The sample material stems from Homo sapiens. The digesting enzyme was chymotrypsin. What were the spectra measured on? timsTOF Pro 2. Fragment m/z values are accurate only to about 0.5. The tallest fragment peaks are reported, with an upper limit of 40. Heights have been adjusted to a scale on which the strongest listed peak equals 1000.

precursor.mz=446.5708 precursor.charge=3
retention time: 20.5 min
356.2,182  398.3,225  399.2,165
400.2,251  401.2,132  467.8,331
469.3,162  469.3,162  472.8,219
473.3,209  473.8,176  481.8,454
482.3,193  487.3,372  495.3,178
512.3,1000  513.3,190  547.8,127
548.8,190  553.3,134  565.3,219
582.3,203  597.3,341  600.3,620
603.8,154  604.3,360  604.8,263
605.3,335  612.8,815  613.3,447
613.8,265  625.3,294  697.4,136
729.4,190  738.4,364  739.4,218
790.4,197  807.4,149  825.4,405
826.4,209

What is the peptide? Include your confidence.
IQRNPEISHML, probability 99%

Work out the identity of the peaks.
* 512.3 = b4
* 612.8 = y10^2
* 600.3 = y5
* 487.3 = y4
* 738.4 = b6
* 400.2 = y3
* 398.3 = b3
* 739.4 = b6 M+1
* 513.3 = b4 M+1
* 729.4 = y6
* 548.8 = y9^2
* 495.3 = b4-NH3
* 469.3 = y4-H2O
* 603.8 = b10^2 or y10-H2O^2